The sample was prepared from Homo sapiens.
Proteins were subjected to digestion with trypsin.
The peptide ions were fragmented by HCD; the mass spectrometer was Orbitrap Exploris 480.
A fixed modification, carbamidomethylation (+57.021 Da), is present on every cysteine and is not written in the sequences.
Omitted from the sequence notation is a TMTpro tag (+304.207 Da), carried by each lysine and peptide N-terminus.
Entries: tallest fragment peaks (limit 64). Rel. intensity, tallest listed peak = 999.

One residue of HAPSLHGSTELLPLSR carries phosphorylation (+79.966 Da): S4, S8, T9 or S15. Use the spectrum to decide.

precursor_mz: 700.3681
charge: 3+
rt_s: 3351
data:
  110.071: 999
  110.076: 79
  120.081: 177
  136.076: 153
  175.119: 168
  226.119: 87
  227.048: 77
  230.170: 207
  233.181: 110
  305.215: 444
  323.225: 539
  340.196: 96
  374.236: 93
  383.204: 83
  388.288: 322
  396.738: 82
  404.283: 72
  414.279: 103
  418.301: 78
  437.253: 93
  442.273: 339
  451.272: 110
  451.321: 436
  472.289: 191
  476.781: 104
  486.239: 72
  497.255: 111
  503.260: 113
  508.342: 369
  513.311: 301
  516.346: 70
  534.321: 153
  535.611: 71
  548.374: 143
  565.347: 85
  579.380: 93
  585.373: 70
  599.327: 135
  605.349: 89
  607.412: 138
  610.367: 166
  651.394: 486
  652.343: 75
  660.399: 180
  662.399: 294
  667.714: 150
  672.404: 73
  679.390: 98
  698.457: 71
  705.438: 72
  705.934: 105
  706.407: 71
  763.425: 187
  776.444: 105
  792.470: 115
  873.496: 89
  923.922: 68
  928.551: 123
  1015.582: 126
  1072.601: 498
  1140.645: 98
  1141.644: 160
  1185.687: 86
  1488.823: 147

It sits on S4: HAPS(ph)LHGSTELLPLSR. Judged by y9 at 1015.582 and y10 at 1072.601, the fit is to S4 and not to S8. What is seen for y8 at 928.551, y9 at 1015.582 and y10 at 1072.601 fits S4 and does not fit T9. Fits S4, not S15: y4 at 472.289, y9 at 1015.582 and y10 at 1072.601.

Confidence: very high
Identified fragments:
* 110.07 = immonium H
* 175.12 = y1
* 305.22 = cleaved tag
* 340.20 = b4-H3PO4(2+)
* 396.74 = b5-H3PO4(2+)
* 414.28 = a1
* 442.27 = b1
* 472.29 = y4
* 497.26 = y13(3+)
* 513.31 = b2
* 585.37 = y5
* 610.37 = b3
* 652.34 = b10-H3PO4(2+)
* 667.71 = precursor-H3PO4(3+)
* 679.39 = b4-H3PO4
* 698.46 = y6
* 792.47 = b5-H3PO4
* 928.55 = y8
* 1015.58 = y9
* 1072.60 = y10
* 1488.82 = y14-H3PO4